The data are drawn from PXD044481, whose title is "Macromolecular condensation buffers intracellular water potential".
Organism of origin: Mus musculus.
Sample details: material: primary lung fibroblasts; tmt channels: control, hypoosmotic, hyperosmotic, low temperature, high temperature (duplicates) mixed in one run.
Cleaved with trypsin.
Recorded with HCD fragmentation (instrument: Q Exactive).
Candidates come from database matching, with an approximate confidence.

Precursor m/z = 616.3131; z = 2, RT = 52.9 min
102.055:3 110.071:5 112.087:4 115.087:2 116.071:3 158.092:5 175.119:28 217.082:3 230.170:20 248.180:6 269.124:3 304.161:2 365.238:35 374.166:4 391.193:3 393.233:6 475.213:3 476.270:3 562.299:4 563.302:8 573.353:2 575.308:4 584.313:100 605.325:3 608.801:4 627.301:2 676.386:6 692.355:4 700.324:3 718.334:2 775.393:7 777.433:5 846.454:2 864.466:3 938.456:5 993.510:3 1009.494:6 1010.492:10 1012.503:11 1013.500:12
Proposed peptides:
  [TMT6plex]-YM[Oxidation]SITSER (secure, 99%)
Calculated mass: 1230.6117 Da | Error: -0.1 ppm | Explained intensity: 75% | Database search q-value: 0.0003 | From protein: EGF-containing fibulin-like extracellular matrix protein 2 (Efemp2, Q9WVJ9) | Taxon: Mus musculus | Residues the ladder does not order: I4-T5
Assignments:
y(1) 175.119
y(2) 304.161
y(3) 391.193
y(5) 605.325
y(6) 692.355
b(1) 393.233
b(3) 627.301
y(1)-NH3 158.092
y(3)-NH3 374.166
y(4)-NH3 475.213
y(7)-CH4SO 775.393
b(2)-CH4SO 476.270
b(3)-CH4SO 563.302
b(4)-CH4SO 676.386
b(5)-CH4SO 777.433
b(6)-CH4SO 864.466
b(7)-CH4SO 993.510
a(1) 365.238
precursor-CH4SO++ 584.313
imm(E) 102.055
imm(R-NH3) 112.087
cleaved tag 230.170